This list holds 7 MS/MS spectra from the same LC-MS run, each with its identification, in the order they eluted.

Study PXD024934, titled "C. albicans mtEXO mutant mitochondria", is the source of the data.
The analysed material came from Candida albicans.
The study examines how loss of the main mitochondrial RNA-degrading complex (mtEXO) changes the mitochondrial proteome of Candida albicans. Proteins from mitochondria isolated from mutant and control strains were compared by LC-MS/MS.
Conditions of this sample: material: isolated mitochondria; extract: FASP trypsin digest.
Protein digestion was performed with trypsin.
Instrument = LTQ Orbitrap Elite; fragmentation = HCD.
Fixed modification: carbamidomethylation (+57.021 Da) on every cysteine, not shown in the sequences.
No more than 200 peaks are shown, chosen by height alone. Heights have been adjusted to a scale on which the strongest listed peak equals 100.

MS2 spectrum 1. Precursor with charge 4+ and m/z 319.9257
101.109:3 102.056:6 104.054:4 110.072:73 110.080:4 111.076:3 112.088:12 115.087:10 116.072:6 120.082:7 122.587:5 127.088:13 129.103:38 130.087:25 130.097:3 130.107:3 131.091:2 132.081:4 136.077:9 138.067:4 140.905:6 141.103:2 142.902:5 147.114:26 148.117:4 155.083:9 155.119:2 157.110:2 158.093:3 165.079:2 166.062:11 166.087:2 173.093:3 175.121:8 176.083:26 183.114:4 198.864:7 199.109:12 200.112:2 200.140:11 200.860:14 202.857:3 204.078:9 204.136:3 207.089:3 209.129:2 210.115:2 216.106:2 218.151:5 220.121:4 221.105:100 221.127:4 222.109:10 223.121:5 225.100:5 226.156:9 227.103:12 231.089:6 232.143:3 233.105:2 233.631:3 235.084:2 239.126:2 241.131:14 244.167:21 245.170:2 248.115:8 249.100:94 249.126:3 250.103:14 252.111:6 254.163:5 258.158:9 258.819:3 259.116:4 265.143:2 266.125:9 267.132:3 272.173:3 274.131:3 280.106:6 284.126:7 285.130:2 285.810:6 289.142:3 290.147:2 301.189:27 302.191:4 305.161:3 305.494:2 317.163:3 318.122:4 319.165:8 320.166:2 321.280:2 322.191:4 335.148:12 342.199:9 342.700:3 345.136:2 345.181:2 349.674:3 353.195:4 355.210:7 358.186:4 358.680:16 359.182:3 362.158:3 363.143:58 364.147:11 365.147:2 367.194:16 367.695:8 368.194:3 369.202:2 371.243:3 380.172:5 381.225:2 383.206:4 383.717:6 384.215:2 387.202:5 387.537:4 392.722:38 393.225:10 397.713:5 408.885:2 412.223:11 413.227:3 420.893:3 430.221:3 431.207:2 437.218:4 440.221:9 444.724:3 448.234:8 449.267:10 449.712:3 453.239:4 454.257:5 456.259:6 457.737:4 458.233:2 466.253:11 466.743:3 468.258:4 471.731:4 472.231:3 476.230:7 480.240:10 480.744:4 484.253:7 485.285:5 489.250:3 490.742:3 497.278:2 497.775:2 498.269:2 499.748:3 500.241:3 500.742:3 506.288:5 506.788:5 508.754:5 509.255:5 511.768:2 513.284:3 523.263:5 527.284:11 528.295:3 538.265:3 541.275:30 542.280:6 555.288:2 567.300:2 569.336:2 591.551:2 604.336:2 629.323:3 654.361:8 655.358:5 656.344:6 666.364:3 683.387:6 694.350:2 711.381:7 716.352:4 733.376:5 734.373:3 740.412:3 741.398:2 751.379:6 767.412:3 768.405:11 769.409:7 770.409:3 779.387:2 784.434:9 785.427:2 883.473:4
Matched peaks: 147.114 y1 +K, 244.167 y2 +P, 122.587 y2 2+, 301.189 y3 +G, 527.284 y5 +PE, 683.387 y6 +R, 342.199 y6 2+, 784.434 y7 +T, 392.722 y7 2+, 449.267 y8 2+ +L, 506.288 y9 2+ +N, 266.125 b2 +QH, 380.172 b3 +N, 345.181 b9 3+, 129.103 y1-H2O, 130.087 y1-NH3, 226.156 y2-H2O, 412.223 y4-H2O, 666.364 y6-NH3, 767.412 y7-NH3, 383.717 y7-H2O 2+, 497.278 y9-H2O 2+, 248.115 b2-H2O, 249.100 b2-NH3, 362.158 b3-H2O, 363.143 b3-NH3, 476.230 b4-NH3, 289.142 b5-NH3 2+, 733.376 b6-NH3, 367.194 b6-NH3 2+, 480.240 b8-NH3 2+, 508.754 b9-NH3 2+, 127.088 GP-CO internal, 155.083 GP internal, 199.109 PE-CO internal, 227.103 PE internal, 252.111 HN internal, 254.163 RP internal, 258.158 TR internal, 284.126 PEG internal, 355.210 TRP internal, 371.243 LTR internal, 383.206 RPE internal, 484.253 TRPE internal, 485.285 NLTR internal, 101.109 imm. K, 102.056 imm. E, 110.072 imm. H, 112.088 imm. R-NH3, 111.076 imm. H iso1, 130.107 y1-H2O iso1, 131.091 y1-NH3 iso1, 148.117 y1 iso1, 200.112 PE-CO internal iso1, 245.170 y2 iso1, 250.103 b2-NH3 iso1, 285.130 PEG internal iso1, 302.191 y3 iso1, 342.700 y6 2+ iso1, 364.147 b3-NH3 iso1, 365.147 b3-NH3 iso2, 367.695 b6-NH3 2+ iso1, 368.194 b6-NH3 2+ iso2, 384.215 y7-H2O 2+ iso1, 393.225 y7 2+ iso1, 413.227 y4-H2O iso1, 480.744 b8-NH3 2+ iso1, 506.788 y9 2+ iso1, 509.255 b9-NH3 2+ iso1, 734.373 b6-NH3 iso1
Candidates:
#1 QHNLTRPEGPK (confident, 99%)
Calculated mass: 1275.6684 Da
Precursor mass error: +4.2 ppm
Bonds covered: 8 of 10
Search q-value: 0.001
Protein match: Succinate--CoA ligase [ADP-forming] subunit alpha, mitochondrial (LSC1, Q5A8X6)
Measured neutral mass: 1275.674 Da
Order not shown by the fragments: Q1-H2, P7-E8

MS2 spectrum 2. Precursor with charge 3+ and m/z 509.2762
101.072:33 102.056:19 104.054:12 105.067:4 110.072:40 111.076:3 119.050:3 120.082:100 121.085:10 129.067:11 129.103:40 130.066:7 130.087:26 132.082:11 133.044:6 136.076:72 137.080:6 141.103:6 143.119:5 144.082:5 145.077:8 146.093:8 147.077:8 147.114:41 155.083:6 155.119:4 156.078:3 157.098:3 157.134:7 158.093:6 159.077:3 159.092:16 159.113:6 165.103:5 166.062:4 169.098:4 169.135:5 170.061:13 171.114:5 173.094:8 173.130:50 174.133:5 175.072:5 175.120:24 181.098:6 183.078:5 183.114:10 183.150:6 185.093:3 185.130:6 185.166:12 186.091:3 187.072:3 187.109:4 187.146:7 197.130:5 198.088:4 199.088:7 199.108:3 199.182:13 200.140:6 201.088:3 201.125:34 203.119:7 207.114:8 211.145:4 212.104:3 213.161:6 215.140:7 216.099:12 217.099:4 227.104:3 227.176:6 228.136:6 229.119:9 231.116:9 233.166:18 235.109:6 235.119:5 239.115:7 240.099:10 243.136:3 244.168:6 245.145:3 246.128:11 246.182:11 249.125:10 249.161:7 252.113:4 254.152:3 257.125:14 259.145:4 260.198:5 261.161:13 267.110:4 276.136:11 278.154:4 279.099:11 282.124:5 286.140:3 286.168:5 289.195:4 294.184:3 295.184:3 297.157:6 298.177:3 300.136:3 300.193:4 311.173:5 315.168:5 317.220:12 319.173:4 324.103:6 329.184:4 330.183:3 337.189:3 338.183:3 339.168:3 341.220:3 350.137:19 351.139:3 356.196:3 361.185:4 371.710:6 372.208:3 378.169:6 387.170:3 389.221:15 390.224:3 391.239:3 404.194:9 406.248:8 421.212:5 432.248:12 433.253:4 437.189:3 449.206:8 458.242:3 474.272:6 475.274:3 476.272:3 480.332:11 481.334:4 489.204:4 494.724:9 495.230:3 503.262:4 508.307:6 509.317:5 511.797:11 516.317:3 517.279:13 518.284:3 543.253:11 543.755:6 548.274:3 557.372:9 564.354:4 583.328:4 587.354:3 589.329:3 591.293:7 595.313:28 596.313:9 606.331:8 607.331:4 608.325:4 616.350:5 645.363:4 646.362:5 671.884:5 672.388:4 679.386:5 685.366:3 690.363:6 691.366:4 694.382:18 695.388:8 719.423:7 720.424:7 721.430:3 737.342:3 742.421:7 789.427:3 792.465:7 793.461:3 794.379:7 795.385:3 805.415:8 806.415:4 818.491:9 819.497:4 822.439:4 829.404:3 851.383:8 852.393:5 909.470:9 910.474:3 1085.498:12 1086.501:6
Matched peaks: 147.114 y1 +K, 246.182 y2 +V, 317.220 y3 +A, 159.113 y3 2+, 432.248 y4 +D, 595.313 y5 +Y, 694.382 y6 +V, 822.439 y7 +Q, 909.470 y8 +S, 261.161 b2 +IF, 389.221 b3 +Q, 517.279 b4 +Q, 616.350 b5 +V, 129.103 y1-H2O, 130.087 y1-NH3, 300.193 y3-NH3, 805.415 y7-NH3, 685.366 b6-H2O, 233.166 a2, 286.140 DAV internal, 297.157 QVS-H2O internal, 315.168 QVS internal, 350.137 YDA internal, 356.196 QQV internal, 378.169 VYD internal, 404.194 FQQ internal, 449.206 VYDA internal, 503.262 FQQV internal, 101.072 imm. Q, 120.082 imm. F, 136.076 imm. Y, 121.085 imm. F iso1, 137.080 imm. Y iso1, 351.139 YDA internal iso1, 390.224 b3 iso1, 433.253 y4 iso1, 518.284 b4 iso1, 596.313 y5 iso1, 695.388 y6 iso1, 806.415 y7-NH3 iso1, 910.474 y8 iso1
Candidates:
#1 IFQQVSQVYDAVK isolated at M+1 (confident, 99%)
Calculated mass: 1523.7984 Da
Bonds covered: 11 of 12
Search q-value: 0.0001
Protein match: Eukaryotic translation initiation factor 3 subunit A (RPG1A, Q59PL9)
Measured neutral mass: 1524.807 Da (M+1 peak)
Order not shown by the fragments: I1-F2

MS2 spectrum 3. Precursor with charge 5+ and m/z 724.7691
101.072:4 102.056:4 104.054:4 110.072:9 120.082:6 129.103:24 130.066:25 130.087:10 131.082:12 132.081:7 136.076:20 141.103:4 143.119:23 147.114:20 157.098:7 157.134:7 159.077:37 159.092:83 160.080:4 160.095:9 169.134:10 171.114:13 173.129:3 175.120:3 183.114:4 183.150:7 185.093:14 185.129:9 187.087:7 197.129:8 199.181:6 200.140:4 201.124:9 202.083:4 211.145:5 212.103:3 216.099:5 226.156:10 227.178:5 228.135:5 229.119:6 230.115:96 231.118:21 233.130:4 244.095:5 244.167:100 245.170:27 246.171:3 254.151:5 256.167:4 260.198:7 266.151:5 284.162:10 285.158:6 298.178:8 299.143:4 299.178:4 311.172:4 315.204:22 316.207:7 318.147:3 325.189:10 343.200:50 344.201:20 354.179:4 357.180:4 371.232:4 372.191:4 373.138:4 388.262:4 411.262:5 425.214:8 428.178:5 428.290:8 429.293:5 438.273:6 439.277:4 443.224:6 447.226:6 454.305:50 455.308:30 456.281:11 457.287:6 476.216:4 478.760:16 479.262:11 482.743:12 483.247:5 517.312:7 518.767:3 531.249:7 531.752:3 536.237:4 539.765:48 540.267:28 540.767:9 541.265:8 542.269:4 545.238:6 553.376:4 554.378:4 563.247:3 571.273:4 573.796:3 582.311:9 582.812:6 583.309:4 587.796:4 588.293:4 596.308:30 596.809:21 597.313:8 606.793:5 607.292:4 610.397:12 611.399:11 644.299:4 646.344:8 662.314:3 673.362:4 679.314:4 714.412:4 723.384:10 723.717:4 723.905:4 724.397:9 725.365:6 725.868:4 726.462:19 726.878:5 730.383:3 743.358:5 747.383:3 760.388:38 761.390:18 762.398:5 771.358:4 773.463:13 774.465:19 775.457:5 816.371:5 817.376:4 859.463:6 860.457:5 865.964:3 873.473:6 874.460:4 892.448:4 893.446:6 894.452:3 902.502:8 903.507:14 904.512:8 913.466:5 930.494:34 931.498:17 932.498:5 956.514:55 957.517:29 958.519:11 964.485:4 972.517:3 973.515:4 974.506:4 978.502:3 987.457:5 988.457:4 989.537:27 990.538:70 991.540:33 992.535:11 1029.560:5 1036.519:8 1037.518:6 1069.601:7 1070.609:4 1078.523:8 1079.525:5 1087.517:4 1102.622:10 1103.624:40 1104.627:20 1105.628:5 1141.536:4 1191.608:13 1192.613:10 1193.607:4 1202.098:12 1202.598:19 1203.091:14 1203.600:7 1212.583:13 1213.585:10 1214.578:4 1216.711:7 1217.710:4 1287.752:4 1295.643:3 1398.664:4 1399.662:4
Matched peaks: 147.114 y1 +K, 260.198 y2 +L, 388.262 y3 +Q, 646.344 y5 +EE, 760.388 y6 +N, 873.473 y7 +L, 930.494 y8 +G, 1029.560 y9 +V, 730.383 b7, 893.446 b8 +Y, 447.226 b8 2+, 964.485 b9 +A, 482.743 b9 2+, 1078.523 b10 +N, 539.765 b10 2+, 1191.608 b11 +I, 596.308 b11 2+, 1202.098 b22 2+, 129.103 y1-H2O, 130.087 y1-NH3, 371.232 y3-NH3, 743.358 y6-NH3, 913.466 y8-NH3, 357.180 b7-NH3 2+, 531.249 b10-NH3 2+, 587.796 b11-NH3 2+, 266.151 PSV-H2O internal, 284.162 PSV internal, 285.158 GLN internal, 298.178 IPS internal, 325.189 NIP internal, 373.138 NEE internal, 679.314 PSVMYT internal, 101.072 imm. Q, 102.056 imm. E, 104.054 imm. M, 110.072 imm. H, 136.076 imm. Y, 159.092 imm. W, 160.095 imm. W iso1, 299.178 IPS internal iso1, 483.247 b9 2+ iso1, 531.752 b10-NH3 2+ iso1, 540.267 b10 2+ iso1, 540.767 b10 2+ iso2, 541.265 b10 2+ iso3, 588.293 b11-NH3 2+ iso1, 596.809 b11 2+ iso1, 597.313 b11 2+ iso2, 761.390 y6 iso1, 762.398 y6 iso2, 894.452 b8 iso1, 931.498 y8 iso1, 932.498 y8 iso2, 1079.525 b10 iso1, 1192.613 b11 iso1, 1193.607 b11 iso2, 1202.598 b22 2+ iso1, 1203.091 b22 2+ iso2, 1203.600 b22 2+ iso3
Candidates:
#1 KGHGHVNYANIPSVMYTHPEVAWVGLNEEQLK isolated at M+2 (fairly confident, 90%)
Calculated mass: 3616.7885 Da
Bonds covered: 14 of 31
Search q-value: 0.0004
Protein match: Dihydrolipoyl dehydrogenase (LPD1, Q59RQ6)
Measured neutral mass: 3618.809 Da (M+2 peak)
Order not shown by the fragments: K1-N7, P12-A22

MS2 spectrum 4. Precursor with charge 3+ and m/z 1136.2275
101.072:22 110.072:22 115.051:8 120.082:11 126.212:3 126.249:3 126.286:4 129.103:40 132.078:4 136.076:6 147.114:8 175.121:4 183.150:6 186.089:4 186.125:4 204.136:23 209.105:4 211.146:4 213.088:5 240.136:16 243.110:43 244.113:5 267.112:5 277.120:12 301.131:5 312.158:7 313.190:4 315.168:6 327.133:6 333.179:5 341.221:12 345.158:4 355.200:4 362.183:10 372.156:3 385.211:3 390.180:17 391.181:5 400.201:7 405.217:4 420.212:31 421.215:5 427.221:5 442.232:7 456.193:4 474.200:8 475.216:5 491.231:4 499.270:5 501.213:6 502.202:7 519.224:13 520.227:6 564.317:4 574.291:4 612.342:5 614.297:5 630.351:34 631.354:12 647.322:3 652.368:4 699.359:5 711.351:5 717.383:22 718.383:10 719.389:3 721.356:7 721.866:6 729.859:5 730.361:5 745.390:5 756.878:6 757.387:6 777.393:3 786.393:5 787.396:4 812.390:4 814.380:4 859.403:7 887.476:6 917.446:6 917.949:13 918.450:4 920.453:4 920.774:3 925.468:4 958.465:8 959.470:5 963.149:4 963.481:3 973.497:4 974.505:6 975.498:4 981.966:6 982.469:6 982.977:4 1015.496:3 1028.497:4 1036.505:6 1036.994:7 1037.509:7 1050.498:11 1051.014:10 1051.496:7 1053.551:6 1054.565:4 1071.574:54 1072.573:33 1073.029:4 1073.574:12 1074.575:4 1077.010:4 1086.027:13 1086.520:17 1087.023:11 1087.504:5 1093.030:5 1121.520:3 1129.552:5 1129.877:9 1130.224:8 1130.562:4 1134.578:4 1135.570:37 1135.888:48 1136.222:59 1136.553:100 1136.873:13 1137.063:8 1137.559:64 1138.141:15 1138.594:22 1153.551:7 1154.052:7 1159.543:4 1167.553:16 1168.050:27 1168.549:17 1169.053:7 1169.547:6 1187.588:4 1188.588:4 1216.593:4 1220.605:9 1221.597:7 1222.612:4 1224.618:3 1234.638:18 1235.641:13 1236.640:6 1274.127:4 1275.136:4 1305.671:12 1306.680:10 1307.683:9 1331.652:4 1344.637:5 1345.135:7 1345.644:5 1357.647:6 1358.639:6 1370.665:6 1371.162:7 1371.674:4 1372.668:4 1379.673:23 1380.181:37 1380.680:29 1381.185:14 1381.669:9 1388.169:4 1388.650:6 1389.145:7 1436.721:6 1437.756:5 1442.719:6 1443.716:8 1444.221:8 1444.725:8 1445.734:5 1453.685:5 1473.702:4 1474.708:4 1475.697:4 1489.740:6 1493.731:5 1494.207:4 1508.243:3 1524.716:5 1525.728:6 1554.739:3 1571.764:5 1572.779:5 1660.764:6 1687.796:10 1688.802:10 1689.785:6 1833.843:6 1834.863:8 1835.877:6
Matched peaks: 147.114 y1 +K, 204.136 y2 +G, 333.179 y3 +E, 420.212 y4 +S, 630.351 y6 +PI, 717.383 y7 +S, 887.476 y9 +GI, 974.505 y10 +S, 1071.574 y11 +P, 1234.638 y12 +Y, 1305.671 y13 +A, 1442.719 y14 +H, 721.866 y14 2+, 1833.843 y17 +FDE, 1093.030 y20 2+ +HTL, 1379.673 y25 2+, 1443.716 y26 2+ +K, 1508.243 y27 2+ +E, 115.051 b2 +GG, 243.110 b3 +Q, 390.180 b4 +F, 519.224 b5 +E, 647.322 b6 +K, 859.403 b8 +PD, 958.465 b9 +V, 1121.520 b10 +Y, 1220.605 b11 +V, 1357.647 b12 +H, 729.859 b13 2+ +T, 1571.764 b14 +L, 786.393 b14 2+, 917.446 b16 2+ +FD, 981.966 b17 2+ +E, 1050.498 b18 2+ +H, 1086.027 b19 2+ +A, 1167.553 b20 2+ +Y, 1344.637 b24 2+, 1388.169 b25 2+ +S, 129.103 y1-H2O, 186.125 y2-H2O, 315.168 y3-H2O, 612.342 y6-H2O, 699.359 y7-H2O, 1053.551 y11-H2O, 1015.496 y19-H2O 2+, 1370.665 y25-H2O 2+, 1572.779 y28-H2O 2+, 501.213 b5-H2O, 502.202 b5-NH3, 721.356 b13-NH3 2+, 1554.739 b14-NH3, 777.393 b14-H2O 2+, 1077.010 b19-H2O 2+, 362.183 a4, 491.231 a5, 1129.552 prec-H2O 3+, 183.150 PI-CO internal, 186.089 GQ internal, 209.105 HA internal, 211.146 PI internal, 213.088 PD internal, 267.112 EH internal, 277.120 FE internal, 312.158 PDV internal, 355.200 EKP internal, 385.211 SPIS internal, 400.201 YVH internal, 405.217 FEK internal, 427.221 PISE internal, 442.232 PSGIS internal, 499.270 VYVH internal, 574.291 PDVYV internal, 711.351 PDVYVH internal, 101.072 imm. Q, 110.072 imm. H, 120.082 imm. F, 136.076 imm. Y, 244.113 b3 iso1, 391.181 b4 iso1, 421.215 y4 iso1, 520.227 b5 iso1, 631.354 y6 iso1, 718.383 y7 iso1, 719.389 y7 iso2, 730.361 b13 2+ iso1, 917.949 b16 2+ iso1, 918.450 b16 2+ iso2, 959.470 b9 iso1, 982.469 b17 2+ iso1, 982.977 b17 2+ iso2, 1072.573 y11 iso1, 1073.574 y11 iso2, 1074.575 y11 iso3, 1086.520 b19 2+ iso1, 1087.023 b19 2+ iso2, 1129.877 prec-H2O 3+ iso1, 1168.050 b20 2+ iso1, 1168.549 b20 2+ iso2, 1169.053 b20 2+ iso3, 1235.641 y12 iso1, 1236.640 y12 iso2, 1306.680 y13 iso1, 1307.683 y13 iso2, 1345.135 b24 2+ iso1, 1345.644 b24 2+ iso2, 1358.639 b12 iso1, 1371.162 y25-H2O 2+ iso1, 1371.674 y25-H2O 2+ iso2, 1380.181 y25 2+ iso1, 1380.680 y25 2+ iso2, 1381.185 y25 2+ iso3, 1444.221 y26 2+ iso1, 1444.725 y26 2+ iso2
Candidates:
#1 GGQFEKPDVYVHTLFDEHAYPSGISPISEGK isolated at M+2 (confident, 99%)
Calculated mass: 3403.6361 Da
Bonds covered: 25 of 30
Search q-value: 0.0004
Protein match: Uncharacterized protein (TCB3, A0A1D8PCX0)
Measured neutral mass: 3405.661 Da (M+2 peak)
Order not shown by the fragments: P7-D8, F15-D16, G23-I24, P26-I27

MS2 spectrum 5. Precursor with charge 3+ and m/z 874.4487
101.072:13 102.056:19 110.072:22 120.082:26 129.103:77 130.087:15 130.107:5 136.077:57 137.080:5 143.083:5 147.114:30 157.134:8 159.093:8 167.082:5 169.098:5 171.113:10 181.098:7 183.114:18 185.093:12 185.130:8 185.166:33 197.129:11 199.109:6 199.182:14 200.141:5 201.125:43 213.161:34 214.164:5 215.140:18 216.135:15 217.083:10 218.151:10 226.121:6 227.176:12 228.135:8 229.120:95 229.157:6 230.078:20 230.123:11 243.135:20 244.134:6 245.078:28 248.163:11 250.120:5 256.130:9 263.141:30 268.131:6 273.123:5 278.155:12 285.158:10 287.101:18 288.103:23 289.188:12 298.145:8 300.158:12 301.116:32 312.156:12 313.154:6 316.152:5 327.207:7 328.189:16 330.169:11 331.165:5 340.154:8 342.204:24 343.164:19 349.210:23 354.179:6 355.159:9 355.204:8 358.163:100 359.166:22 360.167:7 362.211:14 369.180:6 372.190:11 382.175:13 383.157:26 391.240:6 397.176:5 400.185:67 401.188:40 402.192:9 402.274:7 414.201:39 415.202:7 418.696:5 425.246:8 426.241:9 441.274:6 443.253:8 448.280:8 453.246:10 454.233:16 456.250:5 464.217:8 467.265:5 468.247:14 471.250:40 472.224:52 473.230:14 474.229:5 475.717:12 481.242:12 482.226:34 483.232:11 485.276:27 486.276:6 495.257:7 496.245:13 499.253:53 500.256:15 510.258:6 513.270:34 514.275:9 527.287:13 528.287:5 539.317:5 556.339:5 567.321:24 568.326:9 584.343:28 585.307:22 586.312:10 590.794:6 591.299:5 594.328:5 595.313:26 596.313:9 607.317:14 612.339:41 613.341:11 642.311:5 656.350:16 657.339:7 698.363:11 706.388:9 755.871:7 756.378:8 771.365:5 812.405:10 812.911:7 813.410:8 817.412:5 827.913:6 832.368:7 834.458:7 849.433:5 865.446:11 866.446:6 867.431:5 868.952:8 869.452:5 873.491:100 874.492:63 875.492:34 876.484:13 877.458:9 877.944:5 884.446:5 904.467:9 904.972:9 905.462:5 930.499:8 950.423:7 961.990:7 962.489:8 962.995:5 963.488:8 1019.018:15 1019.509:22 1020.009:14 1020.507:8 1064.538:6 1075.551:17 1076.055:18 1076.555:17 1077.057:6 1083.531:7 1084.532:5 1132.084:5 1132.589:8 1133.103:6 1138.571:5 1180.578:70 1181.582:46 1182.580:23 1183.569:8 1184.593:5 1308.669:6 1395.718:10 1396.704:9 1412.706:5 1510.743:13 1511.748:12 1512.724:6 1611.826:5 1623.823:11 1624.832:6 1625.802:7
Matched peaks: 147.114 y1 +K, 248.163 y2 +T, 349.210 y3 +T, 448.280 y4 +V, 865.446 y8, 1083.531 y10 +SM, 1180.578 y11 +P, 590.794 y11 2+, 1308.669 y12 +K, 1395.718 y13 +S, 1510.743 y14 +D, 755.871 y14 2+, 1623.823 y15 +I, 812.405 y15 2+, 868.952 y16 2+ +I, 904.467 y17 2+ +A, 961.990 y18 2+ +D, 1019.018 y19 2+ +N, 1075.551 y20 2+ +L, 1132.084 y21 2+ +L, 229.120 b2 +LD, 358.163 b3 +E, 471.250 b4 +L, 884.446 b8, 129.103 y1-H2O, 130.087 y1-NH3, 340.154 b3-H2O, 201.125 a2, 330.169 a3, 443.253 a4, 300.158 DAI internal, 301.116 NDA internal, 313.154 DSK-H2O internal, 316.152 IDS internal, 331.165 DSK internal, 342.204 IID internal, 343.164 LND internal, 414.201 LNDA internal, 456.250 LLND internal, 102.056 imm. E, 130.107 y1-H2O iso1, 230.123 b2 iso1, 359.166 b3 iso1, 360.167 b3 iso2, 415.202 LNDA internal iso1, 591.299 y11 2+ iso1, 756.378 y14 2+ iso1, 812.911 y15 2+ iso1, 813.410 y15 2+ iso2, 866.446 y8 iso1, 869.452 y16 2+ iso1, 904.972 y17 2+ iso1, 962.489 y18 2+ iso1, 962.995 y18 2+ iso2, 963.488 y18 2+ iso3, 1076.055 y20 2+ iso1, 1076.555 y20 2+ iso2, 1077.057 y20 2+ iso3, 1084.532 y10 iso1, 1132.589 y21 2+ iso1, 1181.582 y11 iso1, 1182.580 y11 iso2, 1511.748 y14 iso1, 1624.832 y15 iso1
Candidates:
#1 LDELLNDAIIDSKPSMGSCIVTTK isolated at M+1 (fairly confident, 95%)
Calculated mass: 2619.3136 Da
Bonds covered: 18 of 23
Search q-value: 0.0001
Measured neutral mass: 2620.324 Da (M+1 peak)
Order not shown by the fragments: L1-D2, S15-M16, G17-I20

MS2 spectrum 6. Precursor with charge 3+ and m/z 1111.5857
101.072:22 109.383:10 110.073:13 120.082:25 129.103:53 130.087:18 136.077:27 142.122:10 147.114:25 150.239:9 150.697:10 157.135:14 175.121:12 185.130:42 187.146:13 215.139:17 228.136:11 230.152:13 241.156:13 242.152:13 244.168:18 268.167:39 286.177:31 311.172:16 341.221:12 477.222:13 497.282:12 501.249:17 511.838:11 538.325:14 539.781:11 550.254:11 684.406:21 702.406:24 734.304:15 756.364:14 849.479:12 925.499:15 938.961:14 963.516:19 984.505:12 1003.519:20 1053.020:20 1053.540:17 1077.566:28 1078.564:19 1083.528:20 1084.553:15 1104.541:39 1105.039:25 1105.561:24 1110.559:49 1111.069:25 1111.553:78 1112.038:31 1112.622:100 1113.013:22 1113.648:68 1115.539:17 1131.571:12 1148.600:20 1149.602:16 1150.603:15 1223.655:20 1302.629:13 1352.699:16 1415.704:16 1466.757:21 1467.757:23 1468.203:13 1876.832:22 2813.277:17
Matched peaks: 147.114 y1 +K, 702.406 y7, 849.479 y8 +F, 963.516 y9 +N, 1077.566 y10 +N, 1148.600 y11 +A, 1053.020 y20 2+, 185.130 b2 +LA, 286.177 b3 +T, 129.103 y1-H2O, 130.087 y1-NH3, 684.406 y7-H2O, 1131.571 y11-NH3, 1415.704 y14-H2O, 268.167 b3-H2O, 756.364 b7-H2O, 157.135 a2, 1105.561 prec-NH3 3+, 501.249 CLNL internal, 120.082 imm. F, 1078.564 y10 iso1, 1149.602 y11 iso1, 1150.603 y11 iso2
Candidates:
#1 LATLSQCLNLITKPEESDGLANNFGLNTLGK isolated at M+1 (fairly confident, 85%)
Calculated mass: 3330.7130 Da
Bonds covered: 9 of 30
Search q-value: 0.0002
Protein match: Mitochondrial 54S ribosomal protein YmL3 (MRPL3, Q5A798)
Measured neutral mass: 3331.735 Da (M+1 peak)
Order not shown by the fragments: L1-A2, L4-I11, T12-L20, G25-G30

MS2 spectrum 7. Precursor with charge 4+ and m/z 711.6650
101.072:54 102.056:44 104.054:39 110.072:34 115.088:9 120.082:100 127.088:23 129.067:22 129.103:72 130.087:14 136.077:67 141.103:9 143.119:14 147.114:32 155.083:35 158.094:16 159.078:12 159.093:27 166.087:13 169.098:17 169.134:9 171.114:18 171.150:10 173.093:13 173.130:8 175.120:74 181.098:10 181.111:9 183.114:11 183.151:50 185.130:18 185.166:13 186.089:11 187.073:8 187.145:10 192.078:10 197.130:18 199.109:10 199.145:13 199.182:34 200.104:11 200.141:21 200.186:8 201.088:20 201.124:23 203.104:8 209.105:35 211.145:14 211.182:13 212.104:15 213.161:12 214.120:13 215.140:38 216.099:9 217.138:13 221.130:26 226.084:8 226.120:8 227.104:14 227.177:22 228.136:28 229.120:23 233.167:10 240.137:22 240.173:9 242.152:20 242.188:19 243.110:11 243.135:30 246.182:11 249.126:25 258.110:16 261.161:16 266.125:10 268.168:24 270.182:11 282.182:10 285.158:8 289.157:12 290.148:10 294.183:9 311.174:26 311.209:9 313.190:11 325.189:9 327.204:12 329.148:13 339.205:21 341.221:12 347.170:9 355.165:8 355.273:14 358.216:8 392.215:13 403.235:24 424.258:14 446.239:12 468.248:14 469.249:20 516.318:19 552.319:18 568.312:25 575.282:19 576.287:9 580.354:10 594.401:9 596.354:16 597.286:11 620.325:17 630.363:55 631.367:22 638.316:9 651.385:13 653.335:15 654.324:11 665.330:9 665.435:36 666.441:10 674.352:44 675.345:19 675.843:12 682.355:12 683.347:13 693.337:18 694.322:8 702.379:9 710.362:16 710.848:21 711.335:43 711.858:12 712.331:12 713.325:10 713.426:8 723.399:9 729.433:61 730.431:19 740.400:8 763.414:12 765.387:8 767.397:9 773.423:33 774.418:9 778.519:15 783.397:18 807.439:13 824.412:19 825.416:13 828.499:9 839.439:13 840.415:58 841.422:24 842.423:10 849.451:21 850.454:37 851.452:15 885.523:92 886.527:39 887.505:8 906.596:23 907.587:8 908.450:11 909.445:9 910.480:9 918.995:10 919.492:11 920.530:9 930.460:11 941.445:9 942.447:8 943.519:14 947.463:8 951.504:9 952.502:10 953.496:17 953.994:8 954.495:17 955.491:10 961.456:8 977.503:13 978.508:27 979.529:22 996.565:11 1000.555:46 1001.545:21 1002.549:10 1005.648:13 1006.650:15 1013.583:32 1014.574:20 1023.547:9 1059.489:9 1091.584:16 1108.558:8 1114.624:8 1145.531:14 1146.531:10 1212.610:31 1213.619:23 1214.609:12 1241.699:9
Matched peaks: 175.120 y1 +R, 290.148 y2 +D, 403.235 y3 +I, 516.318 y4 +I, 630.363 y5 +N, 729.433 y6 +V, 828.499 y7 +V, 885.523 y8 +G, 1013.583 y9 +Q, 918.995 y17 2+, 242.188 b2 +LK, 355.273 b3 +I, 594.401 b6 +PAA, 665.435 b7 +A, 778.519 b8 +I, 906.596 b9 +Q, 1005.648 b10 +V, 158.094 y1-NH3, 996.565 y9-NH3, 910.480 y17-NH3 2+, 1023.547 y19-H2O 2+, 169.134 b3-H2O 2+, 101.072 imm. Q, 102.056 imm. E, 631.367 y5 iso1, 666.441 b7 iso1, 730.431 y6 iso1, 886.527 y8 iso1, 919.492 y17 2+ iso1, 1006.650 b10 iso1
Candidates:
#1 LKIPAAAIQVPIGAEENLQGVVNIIDR isolated at M+2 (fairly confident, 85%)
Calculated mass: 2840.6124 Da
Bonds covered: 16 of 26
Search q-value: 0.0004
Protein match: Elongation factor G, mitochondrial (MEF1, Q5AL45)
Measured neutral mass: 2842.631 Da (M+2 peak)
Order not shown by the fragments: L1-K2, P4-A6, P11-L18